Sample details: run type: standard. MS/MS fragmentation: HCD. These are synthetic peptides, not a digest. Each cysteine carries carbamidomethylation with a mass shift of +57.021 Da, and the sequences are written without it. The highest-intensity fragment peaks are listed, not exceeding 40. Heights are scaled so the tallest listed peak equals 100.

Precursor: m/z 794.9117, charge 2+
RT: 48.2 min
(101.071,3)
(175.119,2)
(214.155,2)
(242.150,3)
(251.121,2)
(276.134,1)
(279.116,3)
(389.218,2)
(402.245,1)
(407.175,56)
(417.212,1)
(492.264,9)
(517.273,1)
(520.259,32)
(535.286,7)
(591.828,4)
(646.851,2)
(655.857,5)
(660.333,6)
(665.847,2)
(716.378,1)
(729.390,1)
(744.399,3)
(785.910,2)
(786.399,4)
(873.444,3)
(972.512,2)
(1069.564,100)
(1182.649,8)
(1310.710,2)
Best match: MFQIPVENLDNIR
Certainty: 0.99
Calculated monoisotopic mass: 1587.8079 Da
Error: +0.6 ppm
Precursor neutral mass: 1587.809 Da
Matched peaks: {"175.12": "y1", "402.25": "y3", "517.27": "y4", "744.40": "y6", "873.44": "y7", "972.51": "y8", "1069.56": "y9", "535.29": "y9++", "1182.65": "y10", "591.83": "y10++", "1310.71": "y11", "655.86": "y11++", "729.39": "y12++", "279.12": "b2", "407.18": "b3", "520.26": "b4", "716.38": "b6", "646.85": "y11-H2O++", "251.12": "a2", "492.26": "a4", "785.91": "prec-H2O++", "786.40": "prec-NH3++", "214.16": "internal QI-CO", "242.15": "internal QI", "276.13": "internal FQ", "389.22": "internal FQI", "101.07": "immonium Q"}